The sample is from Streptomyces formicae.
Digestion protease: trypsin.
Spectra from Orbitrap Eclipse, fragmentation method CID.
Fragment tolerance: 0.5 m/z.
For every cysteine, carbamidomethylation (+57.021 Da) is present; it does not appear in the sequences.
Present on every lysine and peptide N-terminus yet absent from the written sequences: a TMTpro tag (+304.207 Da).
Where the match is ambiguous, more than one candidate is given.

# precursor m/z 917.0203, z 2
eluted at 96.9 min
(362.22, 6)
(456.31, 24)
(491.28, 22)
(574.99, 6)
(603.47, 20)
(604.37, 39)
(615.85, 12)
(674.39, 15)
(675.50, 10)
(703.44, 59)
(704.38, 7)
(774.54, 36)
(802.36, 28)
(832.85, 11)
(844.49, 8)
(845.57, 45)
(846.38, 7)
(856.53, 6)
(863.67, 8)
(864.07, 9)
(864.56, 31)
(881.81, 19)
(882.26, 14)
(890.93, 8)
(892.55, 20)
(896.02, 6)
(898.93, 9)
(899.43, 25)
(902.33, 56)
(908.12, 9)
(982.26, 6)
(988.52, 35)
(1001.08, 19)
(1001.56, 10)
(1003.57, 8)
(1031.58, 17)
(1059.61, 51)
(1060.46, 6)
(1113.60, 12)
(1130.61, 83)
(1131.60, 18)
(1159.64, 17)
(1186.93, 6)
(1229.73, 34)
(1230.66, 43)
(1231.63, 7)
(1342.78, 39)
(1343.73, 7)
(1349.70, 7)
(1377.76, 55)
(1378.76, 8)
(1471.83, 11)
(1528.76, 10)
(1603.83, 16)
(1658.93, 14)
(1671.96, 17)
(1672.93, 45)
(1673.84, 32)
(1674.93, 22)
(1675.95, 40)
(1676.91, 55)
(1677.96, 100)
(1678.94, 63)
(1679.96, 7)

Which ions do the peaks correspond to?
1130.61	y10
703.44	b4
1377.76	b10
1059.61	y9
845.57	b6
1230.66	b9
604.37	b3
1342.78	y12
774.54	b5
988.52	y8
1229.73	y11
802.36	y7
456.31	y4
491.28	b2
603.47	y5
1131.60	y10+i
1031.58	b7
1159.64	b8
674.39	y6
1658.93	b13
1113.60	y10-17
1471.83	y13
908.12	precursor-18^2
1003.57	a7
1378.76	b10+i
1231.63	b9+i
1349.70	a10
704.38	b4+i
1343.73	y12+i
846.38	b6+i
362.22	b1
1060.46	y9+i

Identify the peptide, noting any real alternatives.
GELVAAWQAFPLAR 99%

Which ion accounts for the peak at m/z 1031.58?
At m/z 1031.58: b7, corresponding to the first 7 residues (GELVAAW), charge 1+.

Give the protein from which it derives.
Putative oxidoreductase (KY5_4544, A0A291QD64), residues 292 to 305.

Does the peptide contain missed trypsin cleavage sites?
Zero.